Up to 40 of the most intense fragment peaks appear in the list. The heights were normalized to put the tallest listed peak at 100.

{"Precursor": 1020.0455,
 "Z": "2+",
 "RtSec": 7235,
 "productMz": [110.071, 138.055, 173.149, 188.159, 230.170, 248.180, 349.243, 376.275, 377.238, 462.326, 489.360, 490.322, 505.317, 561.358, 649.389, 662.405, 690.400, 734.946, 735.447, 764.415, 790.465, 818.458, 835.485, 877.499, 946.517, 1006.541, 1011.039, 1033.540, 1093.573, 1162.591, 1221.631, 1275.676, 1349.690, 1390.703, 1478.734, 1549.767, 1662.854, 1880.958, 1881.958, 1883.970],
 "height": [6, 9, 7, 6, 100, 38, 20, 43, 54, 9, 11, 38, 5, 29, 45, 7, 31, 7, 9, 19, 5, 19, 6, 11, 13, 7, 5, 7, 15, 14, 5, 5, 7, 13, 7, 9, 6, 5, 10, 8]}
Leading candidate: [+229.1629]-FLAEQQSEIDC[+57.0215]LK[+229.1629]
Chance of being right: 99%
Mods: a TMT 6/10/11-plex tag on the N-terminus, carbamidomethylation on C11 and a TMT 6/10/11-plex tag on K13 | Precursor error: -2.3 ppm | From protein: Nucleoprotein TPR (Tpr, F6ZDS4) | Residues whose order the peaks leave open: none
Fragment matches:
ion	m/z
intact tag	230.170
b1	377.238
y3	649.389
y1	376.275
b2	490.322
b4	690.400
b3	561.358
a1	349.243
y4	764.415
b5	818.458
y7	1093.573
b8	1162.591
b10	1390.703
b6	946.517
y2	489.360
y5	877.499
a2	462.326
y11	1549.767
b7	1033.540
y9	1349.690
y6	1006.541
y10	1478.734
a4	662.405
y12	1662.854
p-H2O++	1011.039
b9	1275.676
a5	790.465
y8	1221.631

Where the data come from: Sample species: Mus musculus. Conditions of this sample: material: primary lung fibroblasts; tmt channels: control, hypoosmotic, hyperosmotic, low temperature, high temperature (duplicates) mixed in one run. Protease for the digest: trypsin. Tandem mass spectra were obtained on Q Exactive by means of HCD fragmentation.